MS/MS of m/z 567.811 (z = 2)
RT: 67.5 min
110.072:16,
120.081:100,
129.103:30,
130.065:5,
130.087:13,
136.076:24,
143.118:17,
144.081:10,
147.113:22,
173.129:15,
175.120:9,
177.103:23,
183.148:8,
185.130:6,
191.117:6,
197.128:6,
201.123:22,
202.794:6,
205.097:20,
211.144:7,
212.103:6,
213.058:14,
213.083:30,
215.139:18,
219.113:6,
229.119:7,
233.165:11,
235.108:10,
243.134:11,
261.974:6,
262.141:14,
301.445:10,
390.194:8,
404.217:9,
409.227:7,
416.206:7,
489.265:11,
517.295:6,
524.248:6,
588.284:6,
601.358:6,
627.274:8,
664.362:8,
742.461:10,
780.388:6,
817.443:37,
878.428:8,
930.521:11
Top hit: GFLSQLVQDK, probability 99%
Modified residues: none; Elemental formula: C51H83N13O16; Share of listed intensity explained: 50%; Bonds covered: 6 of 9; Protein: Adenosine kinase (adka, Q6P3J9); Organism: Danio rerio; Termini: one end was not made by the enzyme
Explained peaks: 147.113 is y1 +K | 262.141 is y2 +D | 390.194 is y3 +Q | 489.265 is y4 +V | 817.443 is y7 +SQL | 409.227 is y7++ | 930.521 is y8 +L | 205.097 is b2 +GF | 129.103 is y1-H2O | 130.087 is y1-NH3 | 177.103 is a2 | 173.129 is internal-LS-CO | 201.123 is internal-LS | 120.081 is imm(F)

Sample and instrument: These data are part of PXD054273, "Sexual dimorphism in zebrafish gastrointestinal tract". The sample was obtained from Danio rerio. The sample: material: gastrointestinal tract. Proteolytic enzyme: trypsin. The mass spectrometer used was Q Exactive HF, with HCD as the fragmentation method.